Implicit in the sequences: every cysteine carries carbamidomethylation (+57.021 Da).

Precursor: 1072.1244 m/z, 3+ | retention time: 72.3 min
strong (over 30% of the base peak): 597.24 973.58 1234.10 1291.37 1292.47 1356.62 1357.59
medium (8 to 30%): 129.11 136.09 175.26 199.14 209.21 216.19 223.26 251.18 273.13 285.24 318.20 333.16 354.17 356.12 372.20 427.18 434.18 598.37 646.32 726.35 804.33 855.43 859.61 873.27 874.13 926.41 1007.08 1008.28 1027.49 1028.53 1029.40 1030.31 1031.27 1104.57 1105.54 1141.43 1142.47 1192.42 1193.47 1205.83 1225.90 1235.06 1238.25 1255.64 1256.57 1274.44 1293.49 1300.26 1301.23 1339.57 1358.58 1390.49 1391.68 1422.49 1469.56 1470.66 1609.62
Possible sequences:
- VGQSMNMGSDFDVFAHITNNTAEEYVCR, carrying a sodium ion in place of a proton (+21.982 Da) at an undetermined site [0.90]
Species: Homo sapiens
Observed mass: 3213.351 Da
Matched peaks: 1356.62: y11, 1291.37: b12, 1357.59: y11+i, 597.24: y4, 1292.47: b12+i, 1234.10: y21^2, 1104.57: y18^2, 1255.64: y10, 726.35: y5, 175.26: y1, 1339.57: y11-NH3, 1256.57: y10+i, 1028.53: b19-H2O^2, 1027.49: y8, 318.20: y2-NH3, 926.41: y7, 1205.83: y20^2, 1469.56: y12, 434.18: y3, 1470.66: y12+i, 285.24: b3, 1390.49: b13, 598.37: y4+i, 1031.27: y17^2, 372.20: b4, 136.09: Y immonium, 129.11: a2, 1391.68: b13+i, 354.17: b4-H2O, 855.43: y6, 1141.43: y9, 1422.49: y24^2, 873.27: b16^2, 1274.44: b12-NH3

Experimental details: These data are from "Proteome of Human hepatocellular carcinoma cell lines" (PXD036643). The specimen is from Homo sapiens. Digest: trypsin. Tandem mass spectra were obtained on Q Exactive HF by means of HCD fragmentation. Fragment masses are of low resolution, good to about 0.5 m/z.